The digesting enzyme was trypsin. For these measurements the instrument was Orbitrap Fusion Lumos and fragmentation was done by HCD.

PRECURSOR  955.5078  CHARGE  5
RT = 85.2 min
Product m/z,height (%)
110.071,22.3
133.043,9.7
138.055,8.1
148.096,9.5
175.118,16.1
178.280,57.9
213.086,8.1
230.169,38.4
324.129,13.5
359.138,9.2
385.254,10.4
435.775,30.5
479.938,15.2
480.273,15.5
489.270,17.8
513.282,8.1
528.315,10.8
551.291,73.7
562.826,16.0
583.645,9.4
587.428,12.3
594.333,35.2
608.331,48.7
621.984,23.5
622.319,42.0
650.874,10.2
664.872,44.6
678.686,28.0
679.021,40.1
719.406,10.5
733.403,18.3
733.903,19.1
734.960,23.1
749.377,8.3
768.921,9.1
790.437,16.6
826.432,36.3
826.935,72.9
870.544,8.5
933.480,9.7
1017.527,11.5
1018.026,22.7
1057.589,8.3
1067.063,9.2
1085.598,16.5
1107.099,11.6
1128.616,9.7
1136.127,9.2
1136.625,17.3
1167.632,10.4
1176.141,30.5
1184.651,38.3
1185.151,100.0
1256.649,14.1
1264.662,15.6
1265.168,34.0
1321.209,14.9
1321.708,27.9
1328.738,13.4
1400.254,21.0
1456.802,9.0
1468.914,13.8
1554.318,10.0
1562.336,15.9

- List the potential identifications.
  [TMT6plex]-K[TMT6plex]APDAGGC[Carbamidomethyl]LHADPDLGVLC[Carbamidomethyl]PTGC[Carbamidomethyl]QLQDTLVK[TMT6plex]QERPIR
Conf.: 0.99

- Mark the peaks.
  1185.151 is y18²⁺ 13C, 551.291 is b12³⁺, 608.331 is b8²⁺, 664.872 is b9²⁺, 622.319 is b14³⁺ 13C, 679.021 is b16³⁺ 13C, 230.169 is cleaved tag, 1184.651 is y18²⁺, 826.432 is b12²⁺, 1265.168 is y19²⁺ 13C, 435.775 is b4²⁺, 1176.141 is y18-NH3²⁺, 678.686 is b16³⁺, 1321.708 is y20²⁺ 13C, 621.984 is b14³⁺, 734.960 is y10²⁺, 1018.026 is b16²⁺ 13C, 110.071 is immonium H, 733.903 is b10²⁺ 13C, 733.403 is b10²⁺, 489.270 is b10³⁺, 1136.625 is y17²⁺ 13C, 1085.598 is y16²⁺, 175.118 is y1, 1264.662 is y19²⁺, 1321.209 is y20²⁺, 1468.914 is y10, 324.129 is internal HAD, 1328.738 is b9, 587.428 is b1, 1017.527 is b16²⁺, 528.315 is b7²⁺, 385.254 is y3, 133.043 is immonium C(cam), 583.645 is b13³⁺, 359.138 is internal C[Carbamidomethyl]PT, 1067.063 is b17²⁺, 1136.127 is y17²⁺, 768.921 is b11²⁺, 870.544 is b4, 213.086 is internal PD

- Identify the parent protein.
  Fibrinogen beta chain (A0A8C0RFP0, Canis lupus), residues 92 to 128 (not unique: other genes encoding it, 2).